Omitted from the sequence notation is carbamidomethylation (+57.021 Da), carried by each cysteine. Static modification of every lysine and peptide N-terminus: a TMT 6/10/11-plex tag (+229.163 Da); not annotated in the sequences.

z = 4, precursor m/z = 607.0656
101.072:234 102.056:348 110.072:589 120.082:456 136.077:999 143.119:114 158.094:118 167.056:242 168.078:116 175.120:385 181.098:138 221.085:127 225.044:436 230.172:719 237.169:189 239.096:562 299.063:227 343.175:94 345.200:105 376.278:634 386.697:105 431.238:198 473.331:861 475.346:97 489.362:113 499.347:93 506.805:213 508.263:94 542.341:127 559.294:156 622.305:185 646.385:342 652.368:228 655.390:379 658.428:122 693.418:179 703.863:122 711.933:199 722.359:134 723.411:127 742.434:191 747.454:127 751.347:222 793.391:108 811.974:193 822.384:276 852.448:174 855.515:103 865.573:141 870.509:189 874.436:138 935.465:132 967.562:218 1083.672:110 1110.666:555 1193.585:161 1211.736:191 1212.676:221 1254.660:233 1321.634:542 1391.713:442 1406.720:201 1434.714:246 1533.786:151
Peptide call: no confident match
Neutral mass: 2424.233 Da

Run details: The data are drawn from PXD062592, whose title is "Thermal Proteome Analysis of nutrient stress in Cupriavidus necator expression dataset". Sample organism: Cupriavidus necator H16. The study examines how Cupriavidus necator H16 responds to nitrogen limitation, which induces PHA bioplastic production. Cells were grown 48 h in minimal gluconate medium with full or limited ammonium. They were compared by expression proteomics and by TMT-labelled thermal proteome profiling of intact cells across a heat gradient. The sample: strain: H16; material: cells. Cleavage enzyme: trypsin. Measured on Q Exactive. Processing: isotope clusters collapsed and converted to charge 1; other peaks left as measured.